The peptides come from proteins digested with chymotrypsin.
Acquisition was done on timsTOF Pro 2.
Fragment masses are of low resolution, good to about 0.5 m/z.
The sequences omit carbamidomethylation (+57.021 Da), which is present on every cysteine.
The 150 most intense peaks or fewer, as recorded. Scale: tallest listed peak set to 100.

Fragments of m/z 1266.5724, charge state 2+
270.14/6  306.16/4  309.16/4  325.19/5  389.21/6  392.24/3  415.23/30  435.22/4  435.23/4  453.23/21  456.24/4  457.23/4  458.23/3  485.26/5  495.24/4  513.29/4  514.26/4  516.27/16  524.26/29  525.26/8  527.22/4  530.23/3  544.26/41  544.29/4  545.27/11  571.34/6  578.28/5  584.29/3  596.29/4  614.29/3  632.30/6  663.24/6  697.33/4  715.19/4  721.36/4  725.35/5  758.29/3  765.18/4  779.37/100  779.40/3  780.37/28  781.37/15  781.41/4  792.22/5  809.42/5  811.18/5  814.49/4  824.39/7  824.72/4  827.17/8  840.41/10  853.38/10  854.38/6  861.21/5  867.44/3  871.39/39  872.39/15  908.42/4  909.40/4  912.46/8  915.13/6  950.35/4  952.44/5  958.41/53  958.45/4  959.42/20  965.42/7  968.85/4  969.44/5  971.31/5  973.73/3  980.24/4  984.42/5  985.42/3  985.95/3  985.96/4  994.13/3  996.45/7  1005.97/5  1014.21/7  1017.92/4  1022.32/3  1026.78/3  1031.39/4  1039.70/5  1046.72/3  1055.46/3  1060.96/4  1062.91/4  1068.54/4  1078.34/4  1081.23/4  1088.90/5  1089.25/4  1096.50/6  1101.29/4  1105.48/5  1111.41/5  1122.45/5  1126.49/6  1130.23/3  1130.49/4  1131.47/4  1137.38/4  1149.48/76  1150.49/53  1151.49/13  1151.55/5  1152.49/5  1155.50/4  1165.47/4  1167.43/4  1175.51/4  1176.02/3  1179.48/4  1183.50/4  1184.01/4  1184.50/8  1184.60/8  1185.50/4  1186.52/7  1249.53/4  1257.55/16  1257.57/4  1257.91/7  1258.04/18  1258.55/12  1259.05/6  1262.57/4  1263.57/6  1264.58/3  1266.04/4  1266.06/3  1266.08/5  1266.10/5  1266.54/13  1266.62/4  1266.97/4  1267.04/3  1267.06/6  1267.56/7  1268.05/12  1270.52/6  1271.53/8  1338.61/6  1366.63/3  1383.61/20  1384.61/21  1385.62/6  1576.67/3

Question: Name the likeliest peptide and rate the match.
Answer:
- DLWEPTESPAGSLPSGEPSAAEGTF (very high, 99%)

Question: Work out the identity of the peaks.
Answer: [(306.16, "y3-H2O"), (415.23, "b3"), (435.23, "y4-H2O"), (453.23, "y4"), (516.27, "a4"), (524.26, "y5"), (525.26, "y5 iso1"), (544.26, "b4"), (779.37, "y8"), (853.38, "b7-H2O"), (854.38, "b7-H2O iso1"), (871.39, "b7"), (872.39, "b7 iso1"), (908.42, "y9"), (958.41, "b8"), (965.42, "y10"), (1055.46, "b9"), (1126.49, "b10"), (1131.47, "y12-H2O"), (1149.48, "y12"), (1150.49, "y12 iso1"), (1155.50, "a11"), (1165.47, "b11-H2O"), (1183.50, "b11"), (1257.55, "precursor-H2O 2+"), (1262.57, "y13"), (1270.52, "b12"), (1383.61, "b13"), (1384.61, "b13 iso1")]

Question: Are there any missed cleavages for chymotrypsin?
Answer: The number of missed sites is 2: after L2 and W3.